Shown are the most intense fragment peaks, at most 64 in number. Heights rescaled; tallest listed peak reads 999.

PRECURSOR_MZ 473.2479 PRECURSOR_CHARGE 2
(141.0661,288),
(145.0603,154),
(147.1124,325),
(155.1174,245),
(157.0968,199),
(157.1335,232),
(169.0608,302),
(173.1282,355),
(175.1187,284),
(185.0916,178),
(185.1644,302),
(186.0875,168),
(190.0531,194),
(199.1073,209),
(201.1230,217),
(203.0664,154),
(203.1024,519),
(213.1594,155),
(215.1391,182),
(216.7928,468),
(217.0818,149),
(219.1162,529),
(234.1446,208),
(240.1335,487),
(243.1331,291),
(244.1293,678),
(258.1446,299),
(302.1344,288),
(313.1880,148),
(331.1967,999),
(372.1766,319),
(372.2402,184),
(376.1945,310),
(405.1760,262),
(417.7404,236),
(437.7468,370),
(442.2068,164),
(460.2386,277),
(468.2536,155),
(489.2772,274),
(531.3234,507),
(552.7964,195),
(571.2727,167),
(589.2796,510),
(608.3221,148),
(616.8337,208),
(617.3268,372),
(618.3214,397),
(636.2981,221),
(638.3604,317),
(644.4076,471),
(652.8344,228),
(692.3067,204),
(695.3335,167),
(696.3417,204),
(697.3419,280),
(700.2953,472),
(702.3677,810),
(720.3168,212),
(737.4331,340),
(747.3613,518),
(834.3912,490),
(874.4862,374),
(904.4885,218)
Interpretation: SGVLEEKPS
Confidence: 0.99
PTMs: none; Monoisotopic mass: 944.4815 Da; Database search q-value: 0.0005; Taxon: Bos taurus
Matched peaks: y_2 at 203.1024, y_3 at 331.1967, y_4 at 460.2386, y_5 at 589.2796, y_6 at 702.3677, b_2 at 145.0603, b_3 at 244.1293, y_2-H2O at 185.0916, y_3-H2O at 313.1880, y_5-H2O at 571.2727, LEE internal at 372.1766
Further peaks fit a co-eluting peptide: ANGTTVHVGIHPSK (3+), giving y_1 at 147.1124, b_2 at 186.0875, y_2 at 234.1446, y_4 at 468.2536, y_6 at 638.3604, y_7 at 737.4331, y_8 at 874.4862

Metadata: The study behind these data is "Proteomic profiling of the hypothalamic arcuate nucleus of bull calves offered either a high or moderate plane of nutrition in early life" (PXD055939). This sample is of Bos taurus origin. Sample details: material: hypothalamic arcuate nucleus. Cleaved with trypsin. The instrument was Q Exactive HF, and the fragmentation method was HCD.